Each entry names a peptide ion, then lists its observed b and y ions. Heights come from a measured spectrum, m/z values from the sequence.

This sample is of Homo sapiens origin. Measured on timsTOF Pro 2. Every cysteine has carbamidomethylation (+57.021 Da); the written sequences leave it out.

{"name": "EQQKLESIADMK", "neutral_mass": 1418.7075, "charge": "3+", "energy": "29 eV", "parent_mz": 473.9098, "productMz": [278.15, 393.18, 422.21, 464.22, 517.78, 577.30, 664.33, 756.39, 793.38, 843.42, 906.46, 1034.56], "i": [0.52, 0.47, 0.45, 1.00, 0.45, 0.45, 0.61, 0.37, 0.27, 0.16, 0.30, 0.38], "ann": ["y(2)+", "y(3)+", "b(7)++", "y(4)+", "y(9)++", "y(5)+", "y(6)+", "b(6)+", "y(7)+", "b(7)+", "y(8)+", "y(9)+"]}

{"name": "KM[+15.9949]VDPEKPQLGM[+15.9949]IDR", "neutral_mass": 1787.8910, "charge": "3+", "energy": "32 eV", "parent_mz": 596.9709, "productMz": [290.15, 360.69, 375.21, 403.23, 473.24, 490.23, 535.27, 550.27, 591.81, 607.29, 620.32, 650.34, 693.84, 707.85, 716.33, 720.37, 757.39, 807.90, 830.91, 844.42, 848.43, 945.48, 1069.53, 1073.58, 1299.67], "i": [0.44, 0.41, 0.45, 0.43, 1.00, 0.34, 0.34, 0.25, 0.14, 0.52, 0.62, 0.66, 0.29, 0.28, 0.31, 0.55, 0.46, 0.63, 0.44, 0.15, 0.20, 0.29, 0.28, 0.30, 0.29], "ann": ["y(2)+", "y(6)++", "b(3)+", "y(3)+", "y(8)++", "b(4)+", "b(9)++", "y(4)+", "b(10)++", "y(5)+", "b(11)++", "y(11)++", "b(12)++", "y(12)++", "b(6)+", "y(6)+", "y(13)++", "b(14)++", "y(14)++", "b(7)+", "y(7)+", "y(8)+", "b(9)+", "y(9)+", "y(11)+"]}

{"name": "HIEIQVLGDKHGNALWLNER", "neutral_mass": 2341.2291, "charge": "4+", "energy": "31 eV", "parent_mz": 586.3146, "productMz": [251.15, 380.19, 418.20, 493.28, 508.27, 531.29, 605.31, 621.34, 635.85, 669.36, 717.37, 720.40, 721.38, 755.38, 756.90, 811.92, 813.44, 830.45, 833.49, 861.46, 906.48, 1005.54, 1015.53, 1072.55, 1133.63, 1209.61], "i": [0.30, 0.34, 0.36, 0.40, 0.28, 0.29, 0.26, 0.74, 0.23, 0.06, 1.00, 0.25, 0.35, 0.65, 1.00, 0.27, 0.21, 0.19, 0.29, 0.28, 0.24, 0.32, 0.13, 0.24, 0.18, 0.30], "ann": ["b(2)+", "b(3)+", "y(3)+", "b(4)+", "y(8)++", "y(4)+", "y(10)++", "b(5)+", "b(11)++", "y(11)++", "y(5)+", "b(6)+", "b(13)++", "y(13)++", "b(14)++", "y(14)++", "b(15)++", "y(6)+", "b(7)+", "y(15)++", "b(16)++", "b(9)+", "y(8)+", "y(9)+", "b(10)+", "y(10)+"]}

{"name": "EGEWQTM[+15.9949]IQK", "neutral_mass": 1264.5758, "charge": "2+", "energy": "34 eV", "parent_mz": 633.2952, "productMz": [275.17, 316.11, 388.26, 502.19, 535.29, 636.34, 764.40, 950.48, 991.42, 1119.48], "i": [0.52, 0.76, 0.64, 0.34, 0.43, 1.00, 0.80, 0.49, 0.21, 0.41], "ann": ["y(2)+", "b(3)+", "y(3)+", "b(4)+", "y(4)+", "y(5)+", "y(6)+", "y(7)+", "b(8)+", "b(9)+"]}

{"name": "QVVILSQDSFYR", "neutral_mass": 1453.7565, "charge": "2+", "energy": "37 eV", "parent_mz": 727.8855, "productMz": [327.20, 440.29, 553.37, 572.28, 687.31, 768.46, 815.37, 902.40, 1015.48, 1128.57, 1227.64], "i": [0.93, 0.79, 0.51, 0.78, 0.70, 0.71, 0.80, 0.83, 1.00, 0.63, 0.24], "ann": ["b(3)+", "b(4)+", "b(5)+", "y(4)+", "y(5)+", "b(7)+", "y(6)+", "y(7)+", "y(8)+", "y(9)+", "y(10)+"]}

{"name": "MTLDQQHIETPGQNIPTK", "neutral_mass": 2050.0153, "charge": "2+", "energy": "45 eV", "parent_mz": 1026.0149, "productMz": [345.21, 572.34, 717.32, 854.38, 854.47, 955.52, 967.47, 1096.51, 1197.56, 1197.65], "i": [0.94, 1.00, 0.39, 0.53, 0.62, 0.84, 0.67, 0.49, 0.83, 0.69], "ann": ["y(3)+", "y(5)+", "b(6)+", "b(7)+", "y(8)+", "y(9)+", "b(8)+", "b(9)+", "b(10)+", "y(11)+"]}

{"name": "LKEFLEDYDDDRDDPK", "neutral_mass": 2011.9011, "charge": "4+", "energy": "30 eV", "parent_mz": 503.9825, "productMz": [242.19, 244.17, 371.23, 380.72, 474.22, 488.20, 518.30, 569.74, 627.25, 630.32, 631.38, 691.77, 692.30, 745.35, 748.31, 760.42, 860.37, 875.45, 975.40, 1138.46, 1253.49], "i": [0.59, 0.87, 0.42, 0.62, 0.55, 0.53, 0.50, 0.35, 0.84, 0.04, 0.35, 1.00, 0.87, 0.57, 0.59, 0.09, 0.26, 0.60, 0.56, 0.69, 0.04], "ann": ["b(2)+", "y(2)+", "b(3)+", "b(6)++", "y(4)+", "y(8)++", "b(4)+", "y(9)++", "y(10)++", "y(5)+", "b(5)+", "y(11)++", "b(11)++", "y(6)+", "y(12)++", "b(6)+", "y(7)+", "b(7)+", "y(8)+", "y(9)+", "y(10)+"]}

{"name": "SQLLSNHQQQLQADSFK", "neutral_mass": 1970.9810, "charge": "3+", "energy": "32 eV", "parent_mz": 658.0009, "productMz": [329.18, 442.27, 529.30, 567.28, 582.79, 665.33, 695.34, 722.35, 765.87, 808.42, 822.41, 878.95, 908.46, 942.98, 1064.54, 1192.60], "i": [1.00, 0.44, 0.52, 0.14, 0.85, 0.86, 0.57, 0.78, 0.86, 0.55, 0.63, 0.58, 0.11, 0.89, 0.69, 0.47], "ann": ["b(3)+", "b(4)+", "b(5)+", "y(5)+", "b(10)++", "y(11)++", "y(6)+", "y(12)++", "y(13)++", "y(7)+", "y(14)++", "y(15)++", "b(8)+", "y(16)++", "y(9)+", "y(10)+"]}